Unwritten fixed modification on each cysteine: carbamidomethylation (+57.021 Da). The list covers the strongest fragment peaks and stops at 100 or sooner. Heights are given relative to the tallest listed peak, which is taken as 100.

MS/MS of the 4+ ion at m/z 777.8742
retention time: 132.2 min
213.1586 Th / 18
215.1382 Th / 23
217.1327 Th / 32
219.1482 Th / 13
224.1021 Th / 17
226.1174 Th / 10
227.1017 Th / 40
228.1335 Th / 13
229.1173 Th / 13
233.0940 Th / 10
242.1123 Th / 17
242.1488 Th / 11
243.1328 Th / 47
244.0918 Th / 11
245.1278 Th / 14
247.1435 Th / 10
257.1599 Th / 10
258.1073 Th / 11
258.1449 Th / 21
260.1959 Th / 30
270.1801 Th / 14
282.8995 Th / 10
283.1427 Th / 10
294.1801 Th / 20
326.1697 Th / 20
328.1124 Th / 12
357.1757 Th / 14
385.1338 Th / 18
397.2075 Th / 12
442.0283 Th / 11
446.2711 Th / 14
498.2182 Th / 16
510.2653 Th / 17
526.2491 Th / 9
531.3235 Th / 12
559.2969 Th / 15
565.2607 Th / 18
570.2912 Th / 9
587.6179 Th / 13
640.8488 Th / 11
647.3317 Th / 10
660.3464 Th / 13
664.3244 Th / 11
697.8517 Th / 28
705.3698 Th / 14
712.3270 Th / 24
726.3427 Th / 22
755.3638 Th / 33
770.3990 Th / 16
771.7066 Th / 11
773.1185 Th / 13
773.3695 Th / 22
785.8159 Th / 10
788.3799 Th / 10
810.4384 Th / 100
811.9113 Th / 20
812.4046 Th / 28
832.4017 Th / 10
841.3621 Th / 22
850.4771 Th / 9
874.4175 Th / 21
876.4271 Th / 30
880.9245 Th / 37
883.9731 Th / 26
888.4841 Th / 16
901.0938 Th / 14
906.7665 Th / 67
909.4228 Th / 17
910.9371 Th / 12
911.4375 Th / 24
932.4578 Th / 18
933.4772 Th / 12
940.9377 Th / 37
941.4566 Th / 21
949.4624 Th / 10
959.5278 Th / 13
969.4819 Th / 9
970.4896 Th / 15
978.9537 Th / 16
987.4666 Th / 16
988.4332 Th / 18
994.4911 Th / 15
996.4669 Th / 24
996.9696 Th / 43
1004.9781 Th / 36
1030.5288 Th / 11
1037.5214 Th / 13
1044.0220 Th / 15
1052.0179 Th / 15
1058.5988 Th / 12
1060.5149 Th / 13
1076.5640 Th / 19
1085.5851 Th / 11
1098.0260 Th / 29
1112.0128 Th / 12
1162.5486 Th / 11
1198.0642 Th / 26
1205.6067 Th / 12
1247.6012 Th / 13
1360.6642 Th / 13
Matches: {"GSPFPEVAESVQEELDTYRAQEDEVKR": "99%"}
Modifications: none; Precursor error: -0.2 ppm; Share of listed intensity explained: 24%; Backbone bonds with an ion: 12 of 26; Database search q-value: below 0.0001; Protein: Sec1 family domain-containing protein 1 (SCFD1, A0A671V9B9); Position in protein: 321-347; Protein's organism: Sparus aurata
Annotation: 224.1021 b3-18, 242.1123 b3, 257.1599 y4-18^2+, 326.1697 internal PEV, 357.1757 internal VQE, 397.2075 internal PEVA, 526.2491 internal PEVAE, 531.3235 y4, 570.2912 internal PFPEV, 647.3317 y10^2+, 697.8517 y11^2+, 755.3638 y12^2+, 773.3695 precursor-18^4+, 811.9113 y13^2+, 876.4271 y14^2+, 996.4669 y16-17^2+, 996.9696 y16-17^2+ 13C, 1004.9781 y16^2+, 1098.0260 y18^2+, 1162.5486 y19^2+, 1198.0642 y20^2+, 1247.6012 y21^2+

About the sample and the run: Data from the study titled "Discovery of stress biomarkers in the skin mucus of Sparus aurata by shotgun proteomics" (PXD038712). The sample originates from Sparus aurata. Conditions of this sample: material: skin mucus; treatment: hypoxia. The digestion used trypsin. The mass spectrometer used for acquisition was Q Exactive.